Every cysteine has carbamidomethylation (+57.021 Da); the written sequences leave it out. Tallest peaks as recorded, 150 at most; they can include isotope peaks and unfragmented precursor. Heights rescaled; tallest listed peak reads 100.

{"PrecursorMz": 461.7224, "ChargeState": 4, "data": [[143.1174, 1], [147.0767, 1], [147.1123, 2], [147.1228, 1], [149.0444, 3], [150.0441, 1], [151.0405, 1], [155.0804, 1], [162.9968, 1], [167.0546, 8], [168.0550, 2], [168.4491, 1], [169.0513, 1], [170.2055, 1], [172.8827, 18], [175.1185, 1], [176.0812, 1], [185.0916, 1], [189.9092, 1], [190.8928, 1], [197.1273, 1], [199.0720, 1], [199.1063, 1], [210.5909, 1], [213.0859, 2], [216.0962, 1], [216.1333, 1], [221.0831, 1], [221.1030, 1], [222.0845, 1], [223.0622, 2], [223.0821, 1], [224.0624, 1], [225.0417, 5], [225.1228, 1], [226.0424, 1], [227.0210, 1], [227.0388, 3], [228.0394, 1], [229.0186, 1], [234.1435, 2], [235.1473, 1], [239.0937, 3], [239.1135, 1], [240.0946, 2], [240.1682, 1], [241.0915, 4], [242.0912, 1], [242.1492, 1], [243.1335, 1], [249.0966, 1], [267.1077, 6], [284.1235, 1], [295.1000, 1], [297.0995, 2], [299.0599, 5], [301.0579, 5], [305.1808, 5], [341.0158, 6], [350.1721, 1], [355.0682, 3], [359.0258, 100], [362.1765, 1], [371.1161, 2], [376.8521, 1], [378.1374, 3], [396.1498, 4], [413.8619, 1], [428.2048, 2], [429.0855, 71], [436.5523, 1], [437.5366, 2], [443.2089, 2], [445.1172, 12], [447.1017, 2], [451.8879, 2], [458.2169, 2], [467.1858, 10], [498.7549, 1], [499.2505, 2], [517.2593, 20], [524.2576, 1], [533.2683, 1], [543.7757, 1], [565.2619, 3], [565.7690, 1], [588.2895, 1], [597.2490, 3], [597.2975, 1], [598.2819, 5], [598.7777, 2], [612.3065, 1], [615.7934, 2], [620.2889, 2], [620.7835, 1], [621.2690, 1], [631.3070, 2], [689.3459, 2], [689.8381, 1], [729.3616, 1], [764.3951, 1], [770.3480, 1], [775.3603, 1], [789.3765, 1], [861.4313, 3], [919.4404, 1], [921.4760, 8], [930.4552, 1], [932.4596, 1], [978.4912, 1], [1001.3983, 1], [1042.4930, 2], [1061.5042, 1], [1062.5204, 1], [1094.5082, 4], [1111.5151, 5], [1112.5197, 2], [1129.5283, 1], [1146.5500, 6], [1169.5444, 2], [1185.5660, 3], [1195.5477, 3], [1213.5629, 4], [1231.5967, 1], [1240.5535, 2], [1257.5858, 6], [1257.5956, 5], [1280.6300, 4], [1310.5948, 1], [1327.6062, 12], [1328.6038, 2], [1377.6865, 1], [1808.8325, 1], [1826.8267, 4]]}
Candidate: HEEAPGHRPTTNPN[Deamidated]ASK 0.98
Modifications: deamidation on N14
Molecular formula: C76H118N26O28
Calculated monoisotopic mass: 1842.8609 Da
Mass error: -0.2 ppm
Cleavages seen: 12 of 16
Protein's organism: Homo sapiens
Stretches of unproven order: H1-E2, P9-T11, P13-N14
Peak annotations: y1 = 147.11 | y2-H2O = 216.13 | y2 = 234.14 | y2 isotope = 235.15 | a2 = 239.11 | b2-H2O = 249.10 | b2 = 267.11 | int PN[Deamidated]A = 284.12 | y3 = 305.18 | b3-H2O = 378.14 | b3 = 396.15 | b12+++ = 443.21 | b4 = 467.19 | y5-H2O = 499.25 | y5 = 517.26 | y10++ = 543.78 | b11-H2O++ = 598.28 | y11++ = 612.31 | y6 = 631.31 | y13++ = 689.35 | b14++ = 770.35 | y15++ = 789.38 | y9 = 930.46 | b10-H2O = 1094.51 | a11 = 1185.57 | b11-H2O = 1195.55 | b11 = 1213.56 | y12 = 1280.63 | b12-NH3 = 1310.59 | b12 = 1327.61 | b12 isotope = 1328.60 | y13 = 1377.69

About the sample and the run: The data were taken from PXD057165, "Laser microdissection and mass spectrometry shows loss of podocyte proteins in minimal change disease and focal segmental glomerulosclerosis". The sample was sourced from Homo sapiens. Experimental condition: material: kidney glomeruli (laser-microdissected, FFPE biopsy); clinical group: control (time zero kidney transplant). Digested with trypsin. MS/MS acquired on Q Exactive.